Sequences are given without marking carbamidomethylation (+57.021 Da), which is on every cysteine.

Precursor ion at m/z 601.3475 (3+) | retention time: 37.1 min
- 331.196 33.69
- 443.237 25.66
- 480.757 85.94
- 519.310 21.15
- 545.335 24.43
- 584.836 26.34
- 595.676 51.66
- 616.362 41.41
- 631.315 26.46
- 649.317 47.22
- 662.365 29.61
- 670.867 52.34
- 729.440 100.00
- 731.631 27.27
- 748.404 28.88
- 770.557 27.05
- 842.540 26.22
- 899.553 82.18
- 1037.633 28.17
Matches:
* ETIHSVVHGLLATLSPK (0.90)
Mods: none
Mass error: +6.0 ppm
Share of listed intensity explained: 74%
Cleavages seen: 6 of 16
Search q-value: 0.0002
Measured neutral mass: 1801.021 Da
Peaks accounted for:
* 729.440 = y7
* 480.757 = b9++
* 899.553 = y9
* 670.867 = b13-H2O++
* 595.676 = prec-NH3+++
* 616.362 = y6
* 331.196 = y3
* 748.404 = b7-H2O
* 584.836 = b11-H2O++
* 842.540 = y8
* 443.237 = b8-H2O++
* 545.335 = y5

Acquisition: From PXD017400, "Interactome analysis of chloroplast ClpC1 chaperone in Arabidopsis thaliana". The sample is from Arabidopsis thaliana. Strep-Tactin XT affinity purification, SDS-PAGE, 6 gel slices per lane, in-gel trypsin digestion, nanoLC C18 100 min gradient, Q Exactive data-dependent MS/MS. Conditions of this sample: material: rosette leaf, StrepTactin affinity eluate. Protease: trypsin. Which instrument? Q Exactive.